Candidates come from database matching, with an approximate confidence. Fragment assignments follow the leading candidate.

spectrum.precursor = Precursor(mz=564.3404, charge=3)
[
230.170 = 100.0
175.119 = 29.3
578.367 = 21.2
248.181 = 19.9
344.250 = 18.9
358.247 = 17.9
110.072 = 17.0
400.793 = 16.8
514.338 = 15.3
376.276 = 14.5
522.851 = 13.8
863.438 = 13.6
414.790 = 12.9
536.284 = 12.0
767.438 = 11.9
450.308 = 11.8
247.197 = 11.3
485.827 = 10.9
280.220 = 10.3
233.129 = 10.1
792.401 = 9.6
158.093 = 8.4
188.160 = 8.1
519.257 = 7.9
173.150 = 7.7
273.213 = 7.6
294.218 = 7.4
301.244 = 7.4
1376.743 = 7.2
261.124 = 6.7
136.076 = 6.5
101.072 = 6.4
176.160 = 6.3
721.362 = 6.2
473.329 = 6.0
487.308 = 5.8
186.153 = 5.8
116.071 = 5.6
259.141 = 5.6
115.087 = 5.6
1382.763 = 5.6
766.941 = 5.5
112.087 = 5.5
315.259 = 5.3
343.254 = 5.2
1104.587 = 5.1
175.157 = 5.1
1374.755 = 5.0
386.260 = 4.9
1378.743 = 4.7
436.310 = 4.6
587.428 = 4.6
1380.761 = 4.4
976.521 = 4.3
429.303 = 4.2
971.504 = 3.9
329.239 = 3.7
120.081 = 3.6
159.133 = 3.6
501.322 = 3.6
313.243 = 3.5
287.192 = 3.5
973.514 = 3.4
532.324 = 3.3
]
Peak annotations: imm Q 101.072; imm R-NH3 112.087; imm Y 136.076; y1-NH3 158.093; y1 175.119; tag ion 230.170; y2-NH3 259.141; b1^2 294.218; b2^2 358.247; b3^2 414.790; b4^2 450.308; b5^2 485.827; b6^2 514.338; y4-NH3 519.257; y4 536.284; b7^2 578.367; b1 587.428; y6 721.362; y7 792.401; y8 863.438; y9 976.521; y10 1104.587
Matches:
- [TMT6plex]-K[TMT6plex]QLAAGQPYTR - very high, 99%
Taxon: Mus musculus
Precursor neutral mass: 1689.999 Da

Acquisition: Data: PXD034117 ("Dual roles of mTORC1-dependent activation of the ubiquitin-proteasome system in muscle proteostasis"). Sample: Mus musculus. Sample conditions: material: skeletal muscle. The proteins were cleaved with trypsin. The instrument in this experiment was Q Exactive HF.